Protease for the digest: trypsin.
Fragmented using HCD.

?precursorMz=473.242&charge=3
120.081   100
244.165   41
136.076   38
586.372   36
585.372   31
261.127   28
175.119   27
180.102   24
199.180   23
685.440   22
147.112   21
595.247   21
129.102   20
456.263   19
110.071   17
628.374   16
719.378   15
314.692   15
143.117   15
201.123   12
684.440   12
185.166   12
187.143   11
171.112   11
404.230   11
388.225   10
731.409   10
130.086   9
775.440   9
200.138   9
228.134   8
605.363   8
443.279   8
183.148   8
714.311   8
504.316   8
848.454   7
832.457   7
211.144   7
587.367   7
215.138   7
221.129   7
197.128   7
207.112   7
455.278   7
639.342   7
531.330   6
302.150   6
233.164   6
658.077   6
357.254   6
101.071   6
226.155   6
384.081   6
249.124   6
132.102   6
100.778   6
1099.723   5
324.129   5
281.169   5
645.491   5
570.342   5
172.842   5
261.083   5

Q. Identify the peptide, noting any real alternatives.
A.
#1 AHDVDGFATFIPK [99%]

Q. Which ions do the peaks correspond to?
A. 110.071 is H immonium; 120.081 is F immonium; 129.102 is y1-H2O; 130.086 is y1-NH3; 147.112 is y1; 226.155 is y2-H2O; 244.165 is y2; 324.129 is b3; 504.316 is y4; 595.247 is b6; 605.363 is y5

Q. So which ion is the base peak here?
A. m/z 120.081 is F immonium: the immonium ion of phenylalanine.

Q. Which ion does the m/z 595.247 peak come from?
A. The m/z 595.247 peak is b6, meaning the first 6 residues (AHDVDG), charge 1+.